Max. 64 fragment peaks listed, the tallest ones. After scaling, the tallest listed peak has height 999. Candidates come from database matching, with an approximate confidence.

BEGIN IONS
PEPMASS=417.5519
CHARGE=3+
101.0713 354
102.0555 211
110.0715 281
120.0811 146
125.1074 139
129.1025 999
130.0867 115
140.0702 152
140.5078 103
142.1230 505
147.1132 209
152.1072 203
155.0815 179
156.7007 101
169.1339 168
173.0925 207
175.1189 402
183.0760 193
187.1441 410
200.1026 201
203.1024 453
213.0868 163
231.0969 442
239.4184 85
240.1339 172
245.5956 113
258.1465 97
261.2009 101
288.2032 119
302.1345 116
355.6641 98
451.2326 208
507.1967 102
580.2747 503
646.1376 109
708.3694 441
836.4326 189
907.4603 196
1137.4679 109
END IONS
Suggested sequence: LTEAQKEM[+31.9898]LR (prob. 0.90)
Modifications: dioxidation on M8
Molecular formula: C51H91N15O19S
Precursor error: +0.2 ppm
Matched intensity: 35%
Backbone bonds with an ion: 7 of 9
Protein: Chaperone protein DnaJ (dnaJ, Q0K758)
Residues: 343-352
Residues the ladder does not order: L1-E3
Peak identities:
- y4, 580.2747
- y5, 708.3694
- a2, 187.1441
- y1, 175.1189
- Q immonium, 101.0713
- E immonium, 102.0555
- y3, 451.2326
- y7, 907.4603
- y6, 836.4326
- y2, 288.2032
- TEA internal, 302.1345

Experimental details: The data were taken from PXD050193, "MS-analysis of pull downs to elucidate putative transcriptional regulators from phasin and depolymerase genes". The sample originates from Cupriavidus necator H16. Conditions of this sample: strain: Re2058/pCB113 (derived from H16); material: promoter pull-down eluate from crude protein extract; medium: mineral salts medium with canola oil and urea; treatment: promoter DNA pull-down. The enzyme used for digestion was trypsin. Instrument = Q Exactive HF. The peak lists were processed by MaxQuant, which moves fragments of known charge to their 1+ m/z.